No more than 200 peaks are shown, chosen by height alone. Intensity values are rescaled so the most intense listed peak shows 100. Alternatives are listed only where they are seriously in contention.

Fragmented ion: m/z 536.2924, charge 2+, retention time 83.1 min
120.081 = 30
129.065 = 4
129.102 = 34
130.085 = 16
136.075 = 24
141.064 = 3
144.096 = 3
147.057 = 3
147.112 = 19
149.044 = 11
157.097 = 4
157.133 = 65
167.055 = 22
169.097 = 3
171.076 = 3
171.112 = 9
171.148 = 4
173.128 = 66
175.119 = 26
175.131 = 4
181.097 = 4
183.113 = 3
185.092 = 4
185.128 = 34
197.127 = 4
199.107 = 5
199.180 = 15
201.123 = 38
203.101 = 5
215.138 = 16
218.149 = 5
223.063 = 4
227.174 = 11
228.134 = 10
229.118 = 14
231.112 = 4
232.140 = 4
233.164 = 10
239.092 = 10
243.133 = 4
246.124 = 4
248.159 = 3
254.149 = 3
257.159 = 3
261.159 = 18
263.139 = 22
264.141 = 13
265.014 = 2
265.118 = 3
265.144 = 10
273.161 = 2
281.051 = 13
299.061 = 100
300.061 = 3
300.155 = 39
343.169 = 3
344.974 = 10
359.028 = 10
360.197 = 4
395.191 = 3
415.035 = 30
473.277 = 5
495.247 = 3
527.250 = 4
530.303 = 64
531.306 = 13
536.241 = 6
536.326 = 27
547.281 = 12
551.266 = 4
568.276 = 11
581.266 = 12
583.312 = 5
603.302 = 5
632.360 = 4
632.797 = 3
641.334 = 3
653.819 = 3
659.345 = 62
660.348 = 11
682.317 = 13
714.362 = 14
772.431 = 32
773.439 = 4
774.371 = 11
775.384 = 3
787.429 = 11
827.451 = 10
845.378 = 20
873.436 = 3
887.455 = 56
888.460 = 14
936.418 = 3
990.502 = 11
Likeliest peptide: ALDLEGLQGR
Estimated confidence: 0.99
Chemical formula: C45H78N14O16; Theoretical neutral mass: 1070.5720 Da; Mass error: -1.7 ppm; Explained intensity: 33%; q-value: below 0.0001; Organism: Mus musculus
Ion assignments: 157.13 a2; 175.12 y1; 185.13 b2; 232.14 y2; 300.16 b3; 343.17 y3-NH3; 360.20 y3; 473.28 y4; 530.30 y5; 531.31 y5 iso1; 641.33 y6-H2O; 659.35 y6; 660.35 y6 iso1; 772.43 y7; 773.44 y7 iso1; 887.46 y8; 888.46 y8 iso1

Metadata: Species: Mus musculus. Experimental condition: strain: Pkd1 flox/flox; Pax8rtTA; TetOCre; material: primary kidney cell culture; extract: anti-Anks3 immunoprecipitate, 75 kDa gel band. Peptides were produced with trypsin as the protease. Instrument used: Q Exactive Plus.